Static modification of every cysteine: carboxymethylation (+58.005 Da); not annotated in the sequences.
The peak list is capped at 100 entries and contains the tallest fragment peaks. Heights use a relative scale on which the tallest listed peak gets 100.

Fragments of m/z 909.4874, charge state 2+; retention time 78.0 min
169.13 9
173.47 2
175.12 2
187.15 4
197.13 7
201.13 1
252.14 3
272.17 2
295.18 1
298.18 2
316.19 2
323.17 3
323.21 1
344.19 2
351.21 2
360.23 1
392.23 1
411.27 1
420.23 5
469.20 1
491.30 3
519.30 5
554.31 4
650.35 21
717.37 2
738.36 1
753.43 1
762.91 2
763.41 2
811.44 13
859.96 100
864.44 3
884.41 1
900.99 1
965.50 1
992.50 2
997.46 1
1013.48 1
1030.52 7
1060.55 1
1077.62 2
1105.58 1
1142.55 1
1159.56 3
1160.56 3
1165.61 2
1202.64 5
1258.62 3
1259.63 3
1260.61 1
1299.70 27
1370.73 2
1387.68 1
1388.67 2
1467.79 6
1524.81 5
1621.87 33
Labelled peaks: 169.13: a2, 175.12: y1, 197.13: b2, 252.14: internal PPG, 272.17: y2, 323.17: internal PGPA, 323.21: a4, 351.21: b4, 420.23: internal PPGPA, 491.30: a6, 519.30: b6, 554.31: y5, 650.35: y11++, 717.37: y6, 762.91: y14++, 763.41: y14++ isotope, 811.44: y15++, 859.96: y16++, 864.44: y7, 900.99: p-NH3++, 992.50: y8, 1105.58: y9, 1202.64: y10, 1299.70: y11, 1370.73: y12, 1467.79: y13, 1524.81: y14, 1621.87: y15
Plausible peptides:
#1 VPPGPAPPLQFYPQGPR - 99%
Modified residues: none
Calculated mass: 1816.9624 Da
Intensity explained: 83%
Cleavages seen: 14 of 16
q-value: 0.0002
Residues the ladder does not order: P13-G15

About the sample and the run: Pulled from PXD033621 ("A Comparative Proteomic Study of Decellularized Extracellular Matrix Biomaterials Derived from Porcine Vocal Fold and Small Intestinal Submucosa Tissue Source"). The specimen is from Sus scrofa. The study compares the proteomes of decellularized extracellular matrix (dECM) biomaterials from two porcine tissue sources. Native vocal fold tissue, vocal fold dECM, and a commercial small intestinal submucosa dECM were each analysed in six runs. Experimental condition: material: small intestinal submucosa; treatment: decellularized (commercial). Proteins were cut into peptides with trypsin. The peptides were measured on Orbitrap Fusion.